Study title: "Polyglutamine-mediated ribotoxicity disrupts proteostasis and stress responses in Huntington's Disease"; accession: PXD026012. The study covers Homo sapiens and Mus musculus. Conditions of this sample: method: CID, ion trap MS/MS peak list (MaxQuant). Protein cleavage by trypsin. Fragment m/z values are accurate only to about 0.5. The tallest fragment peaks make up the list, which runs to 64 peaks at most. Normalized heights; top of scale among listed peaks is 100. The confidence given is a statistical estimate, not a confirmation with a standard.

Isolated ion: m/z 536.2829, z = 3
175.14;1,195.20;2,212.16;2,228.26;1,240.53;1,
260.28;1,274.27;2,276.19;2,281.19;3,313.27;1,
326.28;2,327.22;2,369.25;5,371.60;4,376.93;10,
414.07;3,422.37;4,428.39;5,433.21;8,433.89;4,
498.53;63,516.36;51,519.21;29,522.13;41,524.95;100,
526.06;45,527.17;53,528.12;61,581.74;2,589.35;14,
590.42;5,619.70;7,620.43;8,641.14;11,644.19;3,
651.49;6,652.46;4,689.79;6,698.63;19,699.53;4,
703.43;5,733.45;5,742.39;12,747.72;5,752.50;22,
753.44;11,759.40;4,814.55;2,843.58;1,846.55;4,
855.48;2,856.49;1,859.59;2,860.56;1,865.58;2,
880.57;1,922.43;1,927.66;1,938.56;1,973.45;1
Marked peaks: 651.49 y5+ | 326.28 y5++ | 752.50 y6+ +T | 376.93 y6++ | 433.21 y7++ +I | 641.14 y10++ +TQW | 698.63 y11++ +D | 498.53 y12+++ +P | 742.39 b6+ | 855.48 b7+ +I | 753.44 y6+ 13C | 856.49 b7+ 13C
First choice: NPDTQWITK(carb)PVHK 90%
Precursor error: +0.3 ppm | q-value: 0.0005 | From protein: Large ribosomal subunit protein eL15 (RPL15, P61313) | Species: Homo sapiens | Order not shown by the fragments: T4-W6, K9-K13